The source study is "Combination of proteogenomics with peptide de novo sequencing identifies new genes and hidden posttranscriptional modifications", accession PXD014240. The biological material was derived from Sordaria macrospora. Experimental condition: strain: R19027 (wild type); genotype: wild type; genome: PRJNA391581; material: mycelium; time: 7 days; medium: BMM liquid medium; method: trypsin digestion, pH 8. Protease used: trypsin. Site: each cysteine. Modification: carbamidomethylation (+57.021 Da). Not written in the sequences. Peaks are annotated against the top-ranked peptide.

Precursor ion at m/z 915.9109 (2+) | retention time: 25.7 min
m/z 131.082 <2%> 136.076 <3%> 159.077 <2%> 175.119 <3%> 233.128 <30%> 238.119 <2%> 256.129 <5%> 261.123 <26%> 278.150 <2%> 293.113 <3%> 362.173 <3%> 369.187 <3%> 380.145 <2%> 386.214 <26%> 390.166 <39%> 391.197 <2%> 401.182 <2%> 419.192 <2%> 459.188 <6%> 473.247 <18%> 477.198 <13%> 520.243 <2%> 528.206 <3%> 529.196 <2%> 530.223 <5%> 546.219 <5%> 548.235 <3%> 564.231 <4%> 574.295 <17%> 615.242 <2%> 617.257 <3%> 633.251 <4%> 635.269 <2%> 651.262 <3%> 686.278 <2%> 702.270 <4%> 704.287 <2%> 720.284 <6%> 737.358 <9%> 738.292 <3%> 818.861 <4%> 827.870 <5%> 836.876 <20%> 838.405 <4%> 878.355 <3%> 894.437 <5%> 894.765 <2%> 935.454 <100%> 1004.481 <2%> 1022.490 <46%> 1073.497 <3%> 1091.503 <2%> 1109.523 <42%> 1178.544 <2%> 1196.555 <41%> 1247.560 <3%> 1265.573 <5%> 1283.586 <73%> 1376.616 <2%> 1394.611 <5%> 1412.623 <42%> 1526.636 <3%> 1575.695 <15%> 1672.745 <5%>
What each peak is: 175.12 y1; 386.21 y4; 473.25 y5; 574.30 y6; 737.36 y7; 838.41 y8; 935.45 y9; 1022.49 y10; 1109.52 y11; 1196.56 y12; 1283.59 y13; 1412.62 y14; 1575.70 y15; 1672.75 y16; 836.88 y16^2; 159.08 b2; 256.13 b3; 419.19 b4; 548.24 b5; 635.27 b6; 369.19 y4-NH3; 1004.48 y10-H2O; 1091.50 y11-H2O; 1178.54 y12-H2O; 1265.57 y13-H2O; 1394.61 y14-H2O; 827.87 y16-H2O^2; 238.12 b3-H2O; 401.18 b4-H2O; 530.22 b5-H2O; 617.26 b6-H2O; 704.29 b7-H2O; 878.36 b9-H2O; 131.08 a2; 391.20 a4; 520.24 a5; 233.13 internal-PY-CO; 261.12 internal-PY; 293.11 internal-YE; 362.17 internal-PTY; 380.15 internal-YES; 390.17 internal-PYE; 477.20 internal-PYES; 564.23 internal-PYESS; 651.26 internal-PYESSS; 136.08 imm. Y
Best match: SAPYESSSSPTYTSPGGR (0.99)
PTMs: none; Molecular formula: C77H115N21O31; Monoisotopic mass: 1829.8068 Da; Error: +0.3 ppm; Cleavages seen: 14 of 17; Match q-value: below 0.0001; Observed mass: 1829.807 Da